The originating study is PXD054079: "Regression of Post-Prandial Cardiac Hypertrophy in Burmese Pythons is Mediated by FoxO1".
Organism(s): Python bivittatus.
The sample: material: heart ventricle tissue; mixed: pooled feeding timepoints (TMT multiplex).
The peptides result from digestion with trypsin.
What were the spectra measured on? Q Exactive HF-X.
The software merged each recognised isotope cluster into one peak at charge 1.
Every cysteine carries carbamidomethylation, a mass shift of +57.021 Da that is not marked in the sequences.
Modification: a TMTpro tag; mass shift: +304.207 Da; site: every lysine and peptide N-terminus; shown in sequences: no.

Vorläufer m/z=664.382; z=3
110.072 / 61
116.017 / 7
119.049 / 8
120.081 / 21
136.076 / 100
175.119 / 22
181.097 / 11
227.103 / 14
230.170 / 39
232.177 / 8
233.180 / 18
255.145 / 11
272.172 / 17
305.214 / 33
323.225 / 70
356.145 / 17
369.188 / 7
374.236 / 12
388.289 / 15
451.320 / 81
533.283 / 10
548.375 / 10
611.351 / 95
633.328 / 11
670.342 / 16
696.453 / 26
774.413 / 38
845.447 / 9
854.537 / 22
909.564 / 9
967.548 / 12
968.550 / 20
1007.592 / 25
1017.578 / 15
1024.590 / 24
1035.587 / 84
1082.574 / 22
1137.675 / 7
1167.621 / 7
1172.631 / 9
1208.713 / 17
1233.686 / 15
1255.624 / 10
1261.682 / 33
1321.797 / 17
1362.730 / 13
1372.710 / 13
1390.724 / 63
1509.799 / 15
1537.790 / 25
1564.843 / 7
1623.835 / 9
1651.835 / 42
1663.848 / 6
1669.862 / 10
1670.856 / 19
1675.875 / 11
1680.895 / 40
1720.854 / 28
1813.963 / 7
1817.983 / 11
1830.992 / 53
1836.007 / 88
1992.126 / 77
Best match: KGDDIALHFNPR
Confidence in the match: 99%
Calculated monoisotopic mass: 1990.1245 Da
Bonds covered: 8 of 11
From protein: Galectin (LGALS3, A0A9F2KVQ0)
Residues: 178-189
Organism: Python bivittatus
Observed mass: 1990.124 Da
Peak assignments: 110.072 -> Imm-H, 305.214 -> whole tag, 1024.590 -> b4, 1082.574 -> y9, 175.119 -> y1, 120.081 -> Imm-F, 1321.797 -> b7, 1208.713 -> b6, 272.172 -> y2, 670.342 -> y5, 967.548 -> y8, 255.145 -> y2-NH3, 533.283 -> y4, 909.564 -> b3, 1137.675 -> b5, 369.188 -> y3-NH3